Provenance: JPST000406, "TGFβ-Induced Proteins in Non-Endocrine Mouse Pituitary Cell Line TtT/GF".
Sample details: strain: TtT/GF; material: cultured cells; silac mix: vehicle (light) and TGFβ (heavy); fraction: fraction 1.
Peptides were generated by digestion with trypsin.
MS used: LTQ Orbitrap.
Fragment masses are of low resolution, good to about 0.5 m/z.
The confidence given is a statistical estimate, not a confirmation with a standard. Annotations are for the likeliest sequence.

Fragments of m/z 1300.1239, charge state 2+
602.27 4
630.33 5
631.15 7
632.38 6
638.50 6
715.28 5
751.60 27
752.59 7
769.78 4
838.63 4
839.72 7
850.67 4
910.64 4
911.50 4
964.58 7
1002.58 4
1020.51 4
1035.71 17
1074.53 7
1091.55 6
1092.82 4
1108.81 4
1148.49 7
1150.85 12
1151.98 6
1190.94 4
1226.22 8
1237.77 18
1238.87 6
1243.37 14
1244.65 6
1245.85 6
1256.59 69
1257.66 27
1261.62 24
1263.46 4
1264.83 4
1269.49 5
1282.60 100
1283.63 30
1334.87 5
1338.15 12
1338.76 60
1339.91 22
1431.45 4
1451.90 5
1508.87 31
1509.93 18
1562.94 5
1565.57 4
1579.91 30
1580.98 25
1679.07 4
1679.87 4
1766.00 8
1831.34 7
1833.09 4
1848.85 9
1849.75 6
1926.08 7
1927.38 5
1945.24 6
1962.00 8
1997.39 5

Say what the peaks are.
638.50 y5, 751.60 y6 +L, 850.67 y7 +V, 964.58 y8 +N, 1035.71 y9 +A, 1150.85 y10 +D, 1237.77 y11 +S, 1338.76 y12 +T, 1451.90 y13 +I, 1508.87 y14 +G, 1579.91 y15 +A, 1679.07 y16 +V, 1766.00 y17 +S, 1926.08 y18 +C[+57.0215], 1020.51 b9, 1091.55 b10 +A, 1148.49 b11 +G, 1261.62 b12 +I, 1848.85 b18, 1962.00 b19 +L, 1562.94 y15-NH3, 1002.58 b9-H2O, 1074.53 b10-NH3, 1244.65 b12-NH3, 752.59 y6 13C, 1151.98 y10 13C, 1238.87 y11 13C, 1339.91 y12 13C, 1509.93 y14 13C, 1580.98 y15 13C, 1849.75 b18 13C

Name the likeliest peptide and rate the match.
LNEDMAC[+57.0215]SVAGITSDANVLTNELR[+6.0201] 0.99

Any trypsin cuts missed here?
Zero missed sites.

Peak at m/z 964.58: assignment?
m/z 964.58 corresponds to y8, i.e. the last 8 residues (NVLTNELR), charge 1+.

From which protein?
Proteasome subunit alpha type-4 (Psma4, Q9R1P0), residues 68 to 91.